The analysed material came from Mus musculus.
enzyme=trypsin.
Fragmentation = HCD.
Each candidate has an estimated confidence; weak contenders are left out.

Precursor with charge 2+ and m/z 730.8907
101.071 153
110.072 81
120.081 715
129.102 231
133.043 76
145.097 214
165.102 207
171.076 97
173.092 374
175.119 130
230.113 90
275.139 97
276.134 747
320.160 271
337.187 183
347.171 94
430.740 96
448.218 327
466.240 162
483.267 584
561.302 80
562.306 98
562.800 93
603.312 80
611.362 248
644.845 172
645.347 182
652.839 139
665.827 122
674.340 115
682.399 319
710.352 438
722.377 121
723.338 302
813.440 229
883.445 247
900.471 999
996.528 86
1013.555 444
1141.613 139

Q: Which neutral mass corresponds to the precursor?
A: In daltons, 1459.767, from (m/z − 1.00728) × 2.

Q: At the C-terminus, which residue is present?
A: Asparagine (N).

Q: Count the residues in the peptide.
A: Residue count: 13.

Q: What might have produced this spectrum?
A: TAFQISMAKPRPN
Estimated probability: 0.99
Could also be: none found

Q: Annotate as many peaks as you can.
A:
900.47,y8
276.13,internal-FQ
120.08,F immonium
483.27,y4
1013.56,y9
173.09,b2
448.22,b4
682.40,y6
320.16,b3
611.36,y5
883.45,y8-NH3
813.44,y7
145.10,a2
645.35,y11++ iso1
644.85,y11++
466.24,y4-NH3
101.07,Q immonium
1141.61,y10
722.38,p-NH3++
562.31,y10-H2O++
347.17,internal-AFQ
562.80,y10-NH3++
230.11,y2
996.53,y9-NH3
561.30,b5